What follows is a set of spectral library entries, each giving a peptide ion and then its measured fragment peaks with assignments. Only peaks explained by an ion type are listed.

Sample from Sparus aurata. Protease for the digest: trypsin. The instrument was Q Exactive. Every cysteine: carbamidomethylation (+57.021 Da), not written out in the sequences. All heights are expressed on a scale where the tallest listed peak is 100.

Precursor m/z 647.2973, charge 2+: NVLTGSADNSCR
133.042[4] immonium C(cam)
175.118[18] y1
186.123[100] a2
187.143[11] int(LT-CO)
214.117[61] b2
215.138[13] int(LT)
216.097[6] int(GSA)
310.174[4] b3-NH3
327.200[20] b3
422.179[5] y3
536.221[21] y4
638.285[4] parent-H2O 2+
651.246[6] y5
722.284[9] y6
809.314[12] y7
866.336[47] y8
967.384[60] y9
1062.451[4] y10-H2O
1080.465[31] y10
Est. probability: 99%

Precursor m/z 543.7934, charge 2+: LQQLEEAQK
84.045[11] immonium E-H2O
84.081[11] immonium K-NH3
86.097[100] immonium L/I
101.071[11] immonium Q
102.055[4] immonium E
129.102[15] y1-H2O
130.086[8] y1-NH3
147.112[12] y1
200.103[3] int(AQ)
214.154[5] a2
215.138[2] int(LE-CO)
225.123[17] b2-NH3
241.081[2] int(EE-H2O)
242.149[31] b2
243.134[3] int(LE)
257.124[3] int(QQ)
257.160[5] y2-H2O
258.145[7] y2-NH3
259.092[3] int(EE)
275.171[6] y2
311.134[2] int(EAQ-H2O)
312.118[2] int(EEA-H2O)
329.145[2] int(EAQ)
330.129[3] int(EEA)
346.208[11] y3
353.181[6] b3-NH3
354.165[2] int(LEE-H2O)
370.207[5] b3
372.176[1] int(LEE)
414.215[3] y7-H2O 2+
443.212[2] int(LEEA)
457.240[3] y4-H2O
475.250[12] y4
478.244[8] y8-H2O 2+
586.281[2] y5-H2O
604.292[11] y5
717.376[12] y6
827.424[5] y7-H2O
828.409[11] y7-NH3
845.432[12] y7
956.466[5] y8-NH3
Est. probability: 99%

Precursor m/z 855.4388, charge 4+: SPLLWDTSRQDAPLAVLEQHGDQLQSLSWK
242.149[8] int(QL)
258.108[8] int(EQ)
280.165[19] b3-H2O
282.180[11] int(APL)
298.175[100] b3
324.227[10] int(PLL)
333.191[24] y2
383.264[18] a4
411.259[36] b4
420.223[29] y3
620.339[17] y5
649.826[18] y11 2+
650.323[21] b11 2+
683.695[7] y18 3+
685.837[8] b12 2+
705.346[9] y12-NH3 2+
748.397[11] y6
834.918[10] y14 2+
884.452[7] y15 2+
903.129[13] y24 3+
919.970[14] y16 2+
941.472[26] y25 3+
976.517[7] y17 2+
989.544[9] y8
1003.497[72] y26 3+
1025.040[19] y18 2+
1041.192[46] y27 3+
1060.560[9] y19 2+
1078.888[18] y28 3+
1161.579[41] y10
1298.646[23] y11
1299.644[23] y11 13C
1370.667[16] b12
1409.683[7] y12-NH3
1555.748[10] y13
1668.835[7] y14
Est. probability: 99%

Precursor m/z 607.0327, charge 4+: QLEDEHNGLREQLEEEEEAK
200.138[12] y2-H2O
201.122[11] y2-NH3
214.154[29] a2
218.149[95] y2
224.138[16] b2-H2O
225.122[25] b2-NH3
241.081[35] int(EE-H2O)
245.075[11] int(ED)
249.097[12] int(EH-H2O)
259.091[26] int(EE)
267.106[14] int(EH)
329.180[29] y3-H2O
347.190[20] y3
424.677[13] b7-H2O 2+
468.207[59] b4-H2O
476.234[24] y4
597.249[34] b5-H2O
602.527[39] parent-H2O 4+
602.778[73] parent-NH3 4+
603.028[47] parent-NH3 4+ 13C
604.287[32] y15 3+
605.273[33] y5
647.303[17] y16 3+
652.299[14] b11-H2O 2+
652.798[15] b11-NH3 2+
661.305[14] b11 2+
685.643[33] y17 3+
716.821[74] b12-NH3 2+
728.657[35] y18 3+
734.315[50] y6
766.351[12] y19 3+
773.365[24] b13-NH3 2+
780.376[46] y13 2+
828.886[19] y14-NH3 2+
837.398[100] y14 2+
863.357[30] y7
901.919[16] b15-H2O 2+
905.929[12] y15 2+
966.435[18] b16-H2O 2+
976.436[15] y8
1030.956[16] b17-H2O 2+
Est. probability: 99%

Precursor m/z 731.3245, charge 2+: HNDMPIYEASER
102.055[12] immonium E
110.071[100] immonium H
136.075[5] immonium Y
175.118[21] y1
224.113[5] a2
230.076[4] int(ND)
235.081[7] b2-NH3
252.108[30] b2
349.124[10] b3-H2O
350.108[6] b3-NH3
367.134[24] b3
462.229[10] y4
470.179[6] a4
498.174[12] b4
591.268[4] y5
754.332[7] y6
964.468[50] y8
1095.509[17] y9
1210.534[23] y10
1324.574[20] y11
Est. probability: 99%